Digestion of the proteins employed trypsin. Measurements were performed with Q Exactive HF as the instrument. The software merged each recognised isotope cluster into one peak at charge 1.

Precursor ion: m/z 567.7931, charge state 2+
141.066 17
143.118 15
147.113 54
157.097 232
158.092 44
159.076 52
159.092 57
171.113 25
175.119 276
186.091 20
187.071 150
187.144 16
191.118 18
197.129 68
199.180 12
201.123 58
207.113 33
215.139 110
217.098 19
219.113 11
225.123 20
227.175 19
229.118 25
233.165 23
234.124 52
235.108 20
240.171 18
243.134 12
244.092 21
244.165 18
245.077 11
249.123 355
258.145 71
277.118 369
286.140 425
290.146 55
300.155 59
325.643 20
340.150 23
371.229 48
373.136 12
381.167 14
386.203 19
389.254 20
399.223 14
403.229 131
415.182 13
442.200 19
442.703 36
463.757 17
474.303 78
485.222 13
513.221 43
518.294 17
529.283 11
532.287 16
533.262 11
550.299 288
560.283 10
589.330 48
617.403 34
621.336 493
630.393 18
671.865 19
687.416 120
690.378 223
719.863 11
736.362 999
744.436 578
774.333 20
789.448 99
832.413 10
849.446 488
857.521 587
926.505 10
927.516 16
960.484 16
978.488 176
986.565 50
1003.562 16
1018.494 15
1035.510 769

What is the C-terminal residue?
It is arginine (R).

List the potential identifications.
SPTELGFDLR
Assignment confidence: 95%

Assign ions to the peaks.
157.097 -> a2; 158.092 -> y1-17; 175.119 -> y1; 258.145 -> a3; 286.140 -> b3; 300.155 -> internal ELG; 386.203 -> y3-17; 403.229 -> y3; 415.182 -> b4; 532.287 -> y4-18; 550.299 -> y4; 832.413 -> y7-17; 849.446 -> y7

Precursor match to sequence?
Taking 567.7931 as the calculated m/z, the error equals 0.0 ppm.

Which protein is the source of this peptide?
EF-hand domain-containing family member B (Efhb, Q8CDU5), residues 56 to 65.

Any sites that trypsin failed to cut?
None.

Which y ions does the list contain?
y1, y3, y4 and y7.